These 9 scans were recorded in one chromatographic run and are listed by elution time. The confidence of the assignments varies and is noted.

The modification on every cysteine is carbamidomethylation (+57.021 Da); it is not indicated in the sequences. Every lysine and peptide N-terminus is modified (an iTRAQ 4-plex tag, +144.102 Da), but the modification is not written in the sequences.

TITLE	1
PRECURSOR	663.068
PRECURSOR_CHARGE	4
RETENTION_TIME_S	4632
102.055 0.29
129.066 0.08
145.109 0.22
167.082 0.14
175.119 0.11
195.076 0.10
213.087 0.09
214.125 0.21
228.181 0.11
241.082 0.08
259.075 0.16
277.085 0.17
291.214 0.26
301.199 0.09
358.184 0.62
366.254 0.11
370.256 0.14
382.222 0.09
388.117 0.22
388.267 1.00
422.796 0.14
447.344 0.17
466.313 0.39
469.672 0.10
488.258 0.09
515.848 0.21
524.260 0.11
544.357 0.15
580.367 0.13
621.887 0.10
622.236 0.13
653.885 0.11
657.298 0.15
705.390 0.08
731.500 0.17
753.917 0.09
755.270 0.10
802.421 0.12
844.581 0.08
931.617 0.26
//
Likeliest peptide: not identified

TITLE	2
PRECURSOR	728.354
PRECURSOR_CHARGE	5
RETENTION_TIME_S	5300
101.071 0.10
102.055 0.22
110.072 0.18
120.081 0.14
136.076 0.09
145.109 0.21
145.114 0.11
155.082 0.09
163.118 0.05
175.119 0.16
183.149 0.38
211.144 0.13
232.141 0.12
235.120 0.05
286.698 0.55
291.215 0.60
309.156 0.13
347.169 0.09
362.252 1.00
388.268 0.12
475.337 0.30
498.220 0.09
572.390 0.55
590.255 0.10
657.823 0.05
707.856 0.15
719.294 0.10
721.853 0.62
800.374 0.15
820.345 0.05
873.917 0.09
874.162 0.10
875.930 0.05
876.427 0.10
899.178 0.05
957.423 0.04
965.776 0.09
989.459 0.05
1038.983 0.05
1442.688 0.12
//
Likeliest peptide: no confident match

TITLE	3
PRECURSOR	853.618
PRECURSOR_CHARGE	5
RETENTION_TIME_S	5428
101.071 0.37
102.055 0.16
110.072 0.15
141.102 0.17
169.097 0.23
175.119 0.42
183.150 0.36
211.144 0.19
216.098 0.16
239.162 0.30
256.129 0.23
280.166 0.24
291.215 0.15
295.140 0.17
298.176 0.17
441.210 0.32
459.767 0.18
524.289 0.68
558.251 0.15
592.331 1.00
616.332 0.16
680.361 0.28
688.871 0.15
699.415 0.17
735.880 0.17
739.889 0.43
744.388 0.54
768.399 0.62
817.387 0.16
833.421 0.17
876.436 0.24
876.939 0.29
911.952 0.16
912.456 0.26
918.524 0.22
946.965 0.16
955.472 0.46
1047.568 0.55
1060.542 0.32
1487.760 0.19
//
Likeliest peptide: unassigned

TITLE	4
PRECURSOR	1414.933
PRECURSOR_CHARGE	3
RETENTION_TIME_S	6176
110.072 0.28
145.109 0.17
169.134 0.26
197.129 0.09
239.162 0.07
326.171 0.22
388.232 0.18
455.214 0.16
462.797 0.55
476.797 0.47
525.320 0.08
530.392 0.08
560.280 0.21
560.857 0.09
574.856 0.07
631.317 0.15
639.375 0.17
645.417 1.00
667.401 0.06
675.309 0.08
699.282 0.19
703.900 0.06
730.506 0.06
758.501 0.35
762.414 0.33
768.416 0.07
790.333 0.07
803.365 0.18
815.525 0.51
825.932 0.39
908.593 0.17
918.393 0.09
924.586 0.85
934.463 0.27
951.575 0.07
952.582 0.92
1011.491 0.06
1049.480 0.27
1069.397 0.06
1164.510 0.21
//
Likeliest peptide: none found

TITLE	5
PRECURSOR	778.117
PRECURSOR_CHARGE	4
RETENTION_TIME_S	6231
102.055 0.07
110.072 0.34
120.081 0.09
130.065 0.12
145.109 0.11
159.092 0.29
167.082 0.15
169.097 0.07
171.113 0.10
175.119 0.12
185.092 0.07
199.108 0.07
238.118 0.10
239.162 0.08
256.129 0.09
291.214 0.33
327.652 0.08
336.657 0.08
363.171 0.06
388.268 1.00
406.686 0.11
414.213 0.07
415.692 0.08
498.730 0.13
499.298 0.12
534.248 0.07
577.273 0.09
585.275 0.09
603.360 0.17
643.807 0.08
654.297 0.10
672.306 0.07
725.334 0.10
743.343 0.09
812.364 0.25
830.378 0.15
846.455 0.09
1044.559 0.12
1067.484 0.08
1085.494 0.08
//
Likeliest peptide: unassigned

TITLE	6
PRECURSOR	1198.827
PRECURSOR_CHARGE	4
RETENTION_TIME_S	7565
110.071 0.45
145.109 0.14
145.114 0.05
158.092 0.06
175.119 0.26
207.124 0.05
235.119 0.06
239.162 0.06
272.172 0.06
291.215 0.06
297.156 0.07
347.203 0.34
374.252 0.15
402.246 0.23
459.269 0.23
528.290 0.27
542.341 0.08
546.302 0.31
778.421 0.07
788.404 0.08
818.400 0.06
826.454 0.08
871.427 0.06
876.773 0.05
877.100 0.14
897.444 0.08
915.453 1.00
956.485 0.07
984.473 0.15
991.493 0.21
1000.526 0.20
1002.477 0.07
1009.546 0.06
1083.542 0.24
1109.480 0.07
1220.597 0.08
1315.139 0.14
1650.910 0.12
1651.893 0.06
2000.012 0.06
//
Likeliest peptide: none found

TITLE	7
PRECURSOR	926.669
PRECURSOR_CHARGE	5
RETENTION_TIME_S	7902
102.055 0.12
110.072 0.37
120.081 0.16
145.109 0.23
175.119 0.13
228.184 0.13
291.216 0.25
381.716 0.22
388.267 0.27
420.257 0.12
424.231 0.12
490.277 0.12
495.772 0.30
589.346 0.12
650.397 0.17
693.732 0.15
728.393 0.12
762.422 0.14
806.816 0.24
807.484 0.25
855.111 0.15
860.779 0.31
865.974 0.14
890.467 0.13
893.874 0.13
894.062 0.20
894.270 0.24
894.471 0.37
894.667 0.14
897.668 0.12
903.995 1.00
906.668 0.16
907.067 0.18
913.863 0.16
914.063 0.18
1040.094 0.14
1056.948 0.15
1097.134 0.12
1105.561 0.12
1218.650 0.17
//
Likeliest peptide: no reliable match

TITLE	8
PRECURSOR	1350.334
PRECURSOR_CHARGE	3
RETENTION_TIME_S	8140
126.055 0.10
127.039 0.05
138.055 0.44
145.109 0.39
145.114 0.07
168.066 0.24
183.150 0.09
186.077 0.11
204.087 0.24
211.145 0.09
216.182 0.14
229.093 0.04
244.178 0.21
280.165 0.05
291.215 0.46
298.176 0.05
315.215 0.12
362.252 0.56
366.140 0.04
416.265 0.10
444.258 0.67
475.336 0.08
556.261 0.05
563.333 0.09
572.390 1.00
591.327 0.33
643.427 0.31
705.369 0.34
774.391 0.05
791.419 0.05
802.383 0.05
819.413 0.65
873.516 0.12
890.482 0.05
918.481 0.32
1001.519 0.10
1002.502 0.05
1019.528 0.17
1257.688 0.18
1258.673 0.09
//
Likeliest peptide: unidentified

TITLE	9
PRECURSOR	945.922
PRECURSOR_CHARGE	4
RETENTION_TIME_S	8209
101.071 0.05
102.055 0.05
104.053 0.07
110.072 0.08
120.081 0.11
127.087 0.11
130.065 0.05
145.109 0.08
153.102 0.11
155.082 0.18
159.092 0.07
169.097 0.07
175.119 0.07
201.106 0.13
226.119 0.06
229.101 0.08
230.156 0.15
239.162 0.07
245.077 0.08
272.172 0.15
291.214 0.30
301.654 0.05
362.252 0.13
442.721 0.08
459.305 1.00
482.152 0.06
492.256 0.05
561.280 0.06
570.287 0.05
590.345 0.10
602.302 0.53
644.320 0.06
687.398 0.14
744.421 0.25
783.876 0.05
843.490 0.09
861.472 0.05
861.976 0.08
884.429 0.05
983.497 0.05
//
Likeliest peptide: no reliable match

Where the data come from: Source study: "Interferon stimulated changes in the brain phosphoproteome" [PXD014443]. Biological source: Mus musculus. Urea/thiourea lysis, reduction/alkylation, trypsin digestion, 4-plex iTRAQ labelling, phosphopeptide enrichment into single, multi and non-phosphorylated pools, offline HILIC fractionation (10 fractions), DDA on Q Exactive Plus. Sample details: material: primary astrocytes; extract: singly phosphorylated peptides; fraction: 2. The proteins were cleaved with trypsin.